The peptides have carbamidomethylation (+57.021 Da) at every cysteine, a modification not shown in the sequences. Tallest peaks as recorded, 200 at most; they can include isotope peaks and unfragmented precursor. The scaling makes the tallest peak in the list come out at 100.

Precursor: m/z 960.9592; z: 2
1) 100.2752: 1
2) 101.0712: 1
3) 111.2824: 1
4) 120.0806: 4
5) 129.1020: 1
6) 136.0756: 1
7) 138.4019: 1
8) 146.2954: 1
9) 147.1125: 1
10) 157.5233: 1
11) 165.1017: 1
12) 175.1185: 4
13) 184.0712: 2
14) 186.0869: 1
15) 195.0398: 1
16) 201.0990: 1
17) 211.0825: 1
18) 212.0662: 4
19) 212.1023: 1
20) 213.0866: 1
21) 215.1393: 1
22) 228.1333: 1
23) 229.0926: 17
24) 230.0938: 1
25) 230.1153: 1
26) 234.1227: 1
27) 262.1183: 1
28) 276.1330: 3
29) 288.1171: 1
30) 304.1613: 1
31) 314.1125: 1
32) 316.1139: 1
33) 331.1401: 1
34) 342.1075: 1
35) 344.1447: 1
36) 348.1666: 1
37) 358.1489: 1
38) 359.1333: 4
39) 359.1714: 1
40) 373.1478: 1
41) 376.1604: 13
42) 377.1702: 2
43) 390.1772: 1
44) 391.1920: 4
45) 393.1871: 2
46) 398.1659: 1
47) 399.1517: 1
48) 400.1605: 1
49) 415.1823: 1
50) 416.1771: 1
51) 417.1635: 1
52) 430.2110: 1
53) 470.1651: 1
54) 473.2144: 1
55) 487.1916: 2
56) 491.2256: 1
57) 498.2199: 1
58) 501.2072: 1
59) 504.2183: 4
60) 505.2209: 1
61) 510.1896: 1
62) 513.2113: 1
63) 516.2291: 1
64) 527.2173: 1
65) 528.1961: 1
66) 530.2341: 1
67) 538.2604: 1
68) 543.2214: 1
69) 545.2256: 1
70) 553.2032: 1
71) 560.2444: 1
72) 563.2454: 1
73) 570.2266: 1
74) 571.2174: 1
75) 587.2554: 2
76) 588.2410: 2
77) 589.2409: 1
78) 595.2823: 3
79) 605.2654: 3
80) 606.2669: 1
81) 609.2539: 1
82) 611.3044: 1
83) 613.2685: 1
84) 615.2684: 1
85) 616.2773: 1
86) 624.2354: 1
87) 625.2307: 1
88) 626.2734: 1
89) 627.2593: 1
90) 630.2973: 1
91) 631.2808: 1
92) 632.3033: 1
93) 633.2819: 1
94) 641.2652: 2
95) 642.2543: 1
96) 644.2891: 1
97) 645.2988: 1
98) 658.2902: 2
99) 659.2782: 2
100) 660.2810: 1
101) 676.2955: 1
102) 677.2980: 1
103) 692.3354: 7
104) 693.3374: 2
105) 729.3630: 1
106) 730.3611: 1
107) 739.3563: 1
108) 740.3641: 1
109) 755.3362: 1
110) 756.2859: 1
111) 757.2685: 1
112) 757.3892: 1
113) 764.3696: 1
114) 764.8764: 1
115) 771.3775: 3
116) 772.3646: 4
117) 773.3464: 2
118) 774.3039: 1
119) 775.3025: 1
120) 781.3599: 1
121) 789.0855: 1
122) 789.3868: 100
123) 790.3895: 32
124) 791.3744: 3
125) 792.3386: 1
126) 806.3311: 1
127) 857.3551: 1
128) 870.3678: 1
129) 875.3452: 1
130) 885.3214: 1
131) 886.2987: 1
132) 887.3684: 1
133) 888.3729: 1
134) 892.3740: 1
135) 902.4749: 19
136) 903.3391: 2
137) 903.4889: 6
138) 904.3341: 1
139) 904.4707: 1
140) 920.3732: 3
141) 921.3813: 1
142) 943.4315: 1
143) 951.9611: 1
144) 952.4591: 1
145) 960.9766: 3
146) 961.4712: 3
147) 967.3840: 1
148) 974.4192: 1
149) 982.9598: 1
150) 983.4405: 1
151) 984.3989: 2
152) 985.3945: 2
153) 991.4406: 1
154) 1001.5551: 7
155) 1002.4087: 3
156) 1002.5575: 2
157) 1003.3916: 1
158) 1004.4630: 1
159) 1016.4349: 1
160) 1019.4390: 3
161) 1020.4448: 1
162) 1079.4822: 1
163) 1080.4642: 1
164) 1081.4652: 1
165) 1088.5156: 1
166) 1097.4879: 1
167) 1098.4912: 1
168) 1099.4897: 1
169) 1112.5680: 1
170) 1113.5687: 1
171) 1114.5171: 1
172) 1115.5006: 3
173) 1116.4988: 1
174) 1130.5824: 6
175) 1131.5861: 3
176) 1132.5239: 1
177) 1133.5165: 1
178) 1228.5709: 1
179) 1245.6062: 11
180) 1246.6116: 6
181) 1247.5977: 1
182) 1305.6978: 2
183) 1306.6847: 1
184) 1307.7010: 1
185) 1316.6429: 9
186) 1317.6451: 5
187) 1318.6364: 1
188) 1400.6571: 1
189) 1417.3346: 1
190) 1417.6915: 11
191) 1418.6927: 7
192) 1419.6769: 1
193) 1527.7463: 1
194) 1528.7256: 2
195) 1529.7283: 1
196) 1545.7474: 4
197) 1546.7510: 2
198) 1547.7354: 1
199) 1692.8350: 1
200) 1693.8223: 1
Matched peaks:
m/z 175.1185: y1 +R
m/z 304.1613: y2 +E
m/z 391.1920: y3 +S
m/z 538.2604: y4 +F
m/z 595.2823: y5 +G
m/z 692.3354: y6 +P
m/z 789.3868: y7 +P
m/z 902.4749: y8 +L
m/z 1130.5824: y10 +EV
m/z 1245.6062: y11 +D
m/z 1316.6429: y12 +A
m/z 1417.6915: y13 +T
m/z 1545.7474: y14 +Q
m/z 229.0926: b2 +NN
m/z 376.1604: b3 +F
m/z 504.2183: b4 +Q
m/z 605.2654: b5 +T
m/z 920.3732: b8 +ADE
m/z 1019.4390: b9 +V
m/z 1132.5239: b10 +L
m/z 771.3775: y7-H2O
m/z 772.3646: y7-NH3
m/z 1112.5680: y10-H2O
m/z 1228.5709: y11-NH3
m/z 1400.6571: y13-NH3
m/z 1527.7463: y14-H2O
m/z 1528.7256: y14-NH3
m/z 764.3696: y14-H2O 2+
m/z 211.0825: b2-H2O
m/z 212.0662: b2-NH3
m/z 358.1489: b3-H2O
m/z 359.1333: b3-NH3
m/z 487.1916: b4-NH3
m/z 587.2554: b5-H2O
m/z 588.2410: b5-NH3
m/z 658.2902: b6-H2O
m/z 659.2782: b6-NH3
m/z 774.3039: b7-NH3
m/z 903.3391: b8-NH3
m/z 1002.4087: b9-NH3
m/z 1114.5171: b10-H2O
m/z 1115.5006: b10-NH3
m/z 201.0990: a2
m/z 348.1666: a3
m/z 892.3740: a8
m/z 991.4406: a9
m/z 234.1227: internal NF-CO
m/z 262.1183: internal NF
m/z 276.1330: internal FQ
m/z 288.1171: internal TAD
m/z 316.1139: internal ADE
m/z 344.1447: internal DEV
m/z 390.1772: internal NFQ
m/z 415.1823: internal ADEV
m/z 416.1771: internal QTAD
m/z 417.1635: internal TADE
m/z 491.2256: internal NFQT
m/z 101.0712: immonium Q
m/z 120.0806: immonium F
m/z 230.0938: b2 13C
m/z 505.2209: b4 13C
m/z 589.2409: b5-NH3 13C
m/z 606.2669: b5 13C
m/z 660.2810: b6-NH3 13C
m/z 693.3374: y6 13C
m/z 764.8764: y14-H2O 2+ 13C
m/z 775.3025: b7-NH3 13C
m/z 790.3895: y7 13C
m/z 921.3813: b8 13C
m/z 1020.4448: b9 13C
m/z 1113.5687: y10-H2O 13C
m/z 1116.4988: b10-NH3 13C
m/z 1131.5861: y10 13C
m/z 1246.6116: y11 13C
m/z 1317.6451: y12 13C
m/z 1418.6927: y13 13C
m/z 1529.7283: y14-NH3 13C
m/z 1546.7510: y14 13C
Putative peptide: NNFQTADEVLPPGFSER
Conf.: almost certain
Other contenders: none close
Modified residues: none
Monoisotopic mass: 1919.9014 Da
Error: +1.3 ppm
Bonds covered: 15 of 16
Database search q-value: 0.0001
Observed mass: 1919.904 Da
Order not fixed by the main ion series: none

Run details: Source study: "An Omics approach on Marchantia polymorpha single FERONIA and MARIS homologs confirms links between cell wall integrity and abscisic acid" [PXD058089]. Organism of origin: Marchantia polymorpha. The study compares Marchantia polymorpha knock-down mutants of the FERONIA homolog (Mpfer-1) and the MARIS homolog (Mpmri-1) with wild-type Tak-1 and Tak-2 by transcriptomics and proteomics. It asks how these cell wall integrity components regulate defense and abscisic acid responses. Sample conditions: run type: fraction series; material: thallus with rhizoids; pooled conditions: Tak-1, Tak-2, Mpfer-1, Mpmri-1; extract: strong cation exchange fractionation; fraction: SCX fraction 6. The proteins underwent trypsin digestion. The fragmentation method was HCD, and the measurements were made on Q Exactive Plus.